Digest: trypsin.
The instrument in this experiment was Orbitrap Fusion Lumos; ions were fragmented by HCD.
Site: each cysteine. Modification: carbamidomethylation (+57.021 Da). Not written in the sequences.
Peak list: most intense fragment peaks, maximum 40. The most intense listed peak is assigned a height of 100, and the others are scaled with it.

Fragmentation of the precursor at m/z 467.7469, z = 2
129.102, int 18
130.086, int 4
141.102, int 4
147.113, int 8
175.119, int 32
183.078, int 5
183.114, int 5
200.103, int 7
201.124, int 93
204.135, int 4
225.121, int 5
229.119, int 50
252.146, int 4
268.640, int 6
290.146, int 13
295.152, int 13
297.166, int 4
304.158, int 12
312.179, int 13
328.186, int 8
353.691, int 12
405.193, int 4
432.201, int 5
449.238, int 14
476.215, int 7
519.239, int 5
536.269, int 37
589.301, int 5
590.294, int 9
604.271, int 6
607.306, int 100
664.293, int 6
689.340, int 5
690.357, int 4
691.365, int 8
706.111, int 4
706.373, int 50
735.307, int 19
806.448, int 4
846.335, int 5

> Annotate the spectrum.
175.119: y1
312.179: y2
449.238: y3
536.269: y4
268.640: y4^2
607.306: y5
304.158: y5^2
706.373: y6
353.691: y6^2
229.119: b2
328.186: b3
295.152: y2-NH3
519.239: y4-NH3
589.301: y5-H2O
201.124: a2

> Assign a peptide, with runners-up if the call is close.
DLVASHHR, very high, 99%

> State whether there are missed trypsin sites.
There are none.

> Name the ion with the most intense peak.
The ion y5 gives the peak at m/z 607.306; it corresponds to the last 5 residues (ASHHR), charge 1+.

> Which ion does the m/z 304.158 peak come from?
The m/z 304.158 peak is y5^2, meaning the last 5 residues (ASHHR), charge 2+.